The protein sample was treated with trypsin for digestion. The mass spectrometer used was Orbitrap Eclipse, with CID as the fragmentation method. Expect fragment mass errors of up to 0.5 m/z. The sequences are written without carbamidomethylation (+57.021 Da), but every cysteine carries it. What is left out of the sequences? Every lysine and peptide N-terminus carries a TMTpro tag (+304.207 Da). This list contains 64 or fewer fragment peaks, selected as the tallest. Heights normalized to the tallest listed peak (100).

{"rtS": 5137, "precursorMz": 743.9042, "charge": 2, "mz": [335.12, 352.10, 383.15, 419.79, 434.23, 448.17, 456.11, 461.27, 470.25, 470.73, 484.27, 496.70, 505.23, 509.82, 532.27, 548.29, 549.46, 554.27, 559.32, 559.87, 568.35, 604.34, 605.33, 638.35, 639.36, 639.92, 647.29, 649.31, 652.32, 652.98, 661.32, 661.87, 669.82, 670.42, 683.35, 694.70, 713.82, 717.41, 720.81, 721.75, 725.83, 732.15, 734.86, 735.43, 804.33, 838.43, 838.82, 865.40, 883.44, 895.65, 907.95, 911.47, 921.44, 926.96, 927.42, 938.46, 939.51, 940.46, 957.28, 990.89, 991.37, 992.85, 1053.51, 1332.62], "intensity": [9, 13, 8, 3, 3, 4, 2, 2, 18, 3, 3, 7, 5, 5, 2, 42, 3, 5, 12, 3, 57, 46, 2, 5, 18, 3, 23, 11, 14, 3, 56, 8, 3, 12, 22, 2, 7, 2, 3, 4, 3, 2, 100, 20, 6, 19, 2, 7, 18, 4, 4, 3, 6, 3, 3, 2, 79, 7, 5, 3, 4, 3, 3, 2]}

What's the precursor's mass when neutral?
It comes to 1485.794 Da, via (m/z − 1.00728) × 2.

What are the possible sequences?
EAVPHTPVWF
Estimated confidence: 99%

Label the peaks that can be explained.
734.86 precursor-H2O(2+) | 939.51 b6 | 568.35 b8(2+) | 661.32 b9(2+) | 604.34 b3 | 548.29 y4 | 683.35 b4-H2O | 838.43 b5 | 470.25 b6(2+) | 883.44 y7 | 652.32 b9-H2O(2+) | 352.10 y2 | 559.32 b8-H2O(2+) | 649.31 y5 | 335.12 y2-NH3 | 940.46 b6 isotope | 865.40 y7-H2O | 921.44 b6-H2O | 505.23 b2 | 1053.51 y9 | 911.47 a6 | 434.23 b1 | 549.46 y4 isotope | 605.33 b3 isotope

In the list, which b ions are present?
b1, b2, b3, b5, b6, b8 and b9.